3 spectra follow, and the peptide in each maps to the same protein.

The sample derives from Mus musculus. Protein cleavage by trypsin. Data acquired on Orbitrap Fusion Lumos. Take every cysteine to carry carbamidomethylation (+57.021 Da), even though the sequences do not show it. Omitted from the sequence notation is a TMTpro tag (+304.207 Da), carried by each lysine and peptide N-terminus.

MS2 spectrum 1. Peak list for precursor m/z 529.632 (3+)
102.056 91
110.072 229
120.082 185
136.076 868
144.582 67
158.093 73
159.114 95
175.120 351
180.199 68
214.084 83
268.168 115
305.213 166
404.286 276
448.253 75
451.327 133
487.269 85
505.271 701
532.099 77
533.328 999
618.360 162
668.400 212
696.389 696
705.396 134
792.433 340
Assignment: VEYVSSLGSSVR [confident]
Marked peaks: b2 (533.328) | imm(Y) (136.076) | y5 (505.271) | b3 (696.389) | y1 (175.120) | y8 (792.433) | b1 (404.286) | a3 (668.400) | whole tag (305.213) | y6 (618.360) | y7 (705.396) | imm(E) (102.056) | y5-H2O (487.269) | y4 (448.253) | y1-NH3 (158.093)

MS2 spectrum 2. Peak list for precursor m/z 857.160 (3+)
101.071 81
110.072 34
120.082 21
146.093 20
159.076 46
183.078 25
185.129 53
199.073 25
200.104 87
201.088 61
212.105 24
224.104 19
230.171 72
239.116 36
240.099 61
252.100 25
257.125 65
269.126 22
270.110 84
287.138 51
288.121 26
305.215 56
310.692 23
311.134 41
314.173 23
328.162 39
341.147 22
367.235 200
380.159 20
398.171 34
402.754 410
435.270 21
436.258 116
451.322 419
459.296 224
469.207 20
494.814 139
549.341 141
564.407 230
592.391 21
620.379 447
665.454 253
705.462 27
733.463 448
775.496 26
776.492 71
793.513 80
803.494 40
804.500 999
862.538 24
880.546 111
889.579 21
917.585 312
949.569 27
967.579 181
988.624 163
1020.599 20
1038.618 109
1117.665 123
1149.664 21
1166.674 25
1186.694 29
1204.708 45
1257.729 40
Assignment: MLALALAESAQQASSQTLK [confident]
Marked peaks: b5 (804.500) | b4 (733.463) | b3 (620.379) | y1 (451.322) | b6 (917.585) | y3 (665.454) | y2 (564.407) | y6 (967.579) | b7 (988.624) | b2 (549.341) | b8 (1117.665) | b1 (436.258) | y5 (880.546) | y7 (1038.618) | internal AQ (200.104) | internal AES-H2O (270.110) | imm(Q) (101.071) | y4 (793.513) | y4-NH3 (776.492) | internal QQ (257.125) | internal AE (201.088) | whole tag (305.215) | internal LA (185.129) | internal SAQ (287.138) | internal SA (159.076) | b9 (1204.708) | b10-H2O (1257.729) | internal AQQ (328.162) | b9-H2O (1186.694) | y6-H2O (949.569) | internal AES (288.121) | y4-H2O (775.496) | y8 (1166.674) | internal AE-H2O (183.078) | y5-H2O (862.538) | internal LAE (314.173) | internal SAQ-H2O (269.126) | y7-H2O (1020.599)

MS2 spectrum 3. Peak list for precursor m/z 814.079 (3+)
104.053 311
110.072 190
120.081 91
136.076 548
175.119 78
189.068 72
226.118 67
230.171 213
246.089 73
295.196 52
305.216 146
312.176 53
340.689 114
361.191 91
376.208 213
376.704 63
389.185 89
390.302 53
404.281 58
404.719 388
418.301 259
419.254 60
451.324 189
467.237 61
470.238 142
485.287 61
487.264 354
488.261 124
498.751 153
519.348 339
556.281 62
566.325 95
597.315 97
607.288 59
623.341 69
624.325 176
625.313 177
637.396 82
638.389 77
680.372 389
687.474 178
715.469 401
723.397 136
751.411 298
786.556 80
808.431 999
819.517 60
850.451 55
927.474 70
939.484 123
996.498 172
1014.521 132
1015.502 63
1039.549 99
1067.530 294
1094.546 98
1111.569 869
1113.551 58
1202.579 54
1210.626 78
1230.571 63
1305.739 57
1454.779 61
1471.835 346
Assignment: GGFGGAGMGAYVPSGFVHPQSR [confident]
Marked peaks: b7 (808.431) | y10 (1111.569) | imm(Y) (136.076) | b5 (680.372) | y4 (487.264) | imm(M) (104.053) | b6 (751.411) | b10 (1067.530) | imm(H) (110.072) | internal PSGFVH (625.313) | y5 (624.325) | b9 (996.498) | y9-H2O++ (498.751) | whole tag (305.216) | y4-NH3 (470.238) | y6 (723.397) | y9 (1014.521) | b8 (939.484) | y10-NH3 (1094.546) | y11-NH3++ (597.315) | b3 (566.325) | imm(F) (120.081) | internal PSGF (389.185) | y11 (1210.626) | y1 (175.119) | internal GM (189.068) | y8 (927.474) | b4 (623.341) | internal PQ (226.118) | b11 (1230.571) | y10++ (556.281) | b2 (419.254) | y5-NH3 (607.288)

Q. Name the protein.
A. Rho GTPase-activating protein 32 (Arhgap32, Q811P8).